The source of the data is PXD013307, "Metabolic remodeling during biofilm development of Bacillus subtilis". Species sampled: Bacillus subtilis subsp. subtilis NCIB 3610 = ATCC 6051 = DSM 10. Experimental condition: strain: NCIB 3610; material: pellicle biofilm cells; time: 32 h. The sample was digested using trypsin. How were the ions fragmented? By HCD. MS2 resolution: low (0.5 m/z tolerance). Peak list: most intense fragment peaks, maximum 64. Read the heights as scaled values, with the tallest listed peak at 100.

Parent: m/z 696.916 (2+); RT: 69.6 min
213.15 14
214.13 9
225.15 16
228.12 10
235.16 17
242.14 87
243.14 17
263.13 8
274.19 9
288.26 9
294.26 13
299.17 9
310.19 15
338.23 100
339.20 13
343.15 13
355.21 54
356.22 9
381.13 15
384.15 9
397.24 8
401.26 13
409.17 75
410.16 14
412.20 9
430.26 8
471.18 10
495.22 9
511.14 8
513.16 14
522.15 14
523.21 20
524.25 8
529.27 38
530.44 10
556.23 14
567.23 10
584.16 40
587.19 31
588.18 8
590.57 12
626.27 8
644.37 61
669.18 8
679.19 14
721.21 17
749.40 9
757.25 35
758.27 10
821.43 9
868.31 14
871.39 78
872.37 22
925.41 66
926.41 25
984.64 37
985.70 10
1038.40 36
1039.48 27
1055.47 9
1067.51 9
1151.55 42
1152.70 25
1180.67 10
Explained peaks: 338.23 [b3] | 871.39 [y8] | 409.17 [b4] | 644.37 [y6] | 529.27 [y5] | 984.64 [y9] | 757.25 [y7] | 872.37 [y8 isotope] | 225.15 [b2] | 310.19 [a3] | 381.13 [a4] | 410.16 [b4 isotope] | 522.15 [b5] | 401.26 [y3] | 985.70 [y9 isotope] | 758.27 [y7 isotope] | 530.44 [y5 isotope] | 1055.47 [y10] | 749.40 [b7] | 384.15 [y3-NH3] | 288.26 [y2] | 626.27 [y6-H2O] | 511.14 [y5-H2O]
Top candidate: [Gln->pyro-Glu]-QLLALNIDGALLR
How sure: high
Modified residues: cyclisation to pyroglutamate on the N-terminus
Formula: C63H109N17O18
Monoisotopic mass: 1391.8136 Da
Matched intensity: 44%
Bond coverage: 9 of 12
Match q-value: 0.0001
Protein match: Stress response protein YhaX (yhaX, O07539)
Position in protein: 4-16
Organism: Bacillus subtilis
Residues the ladder does not order: Q1-L2, G9-A10, L12-R13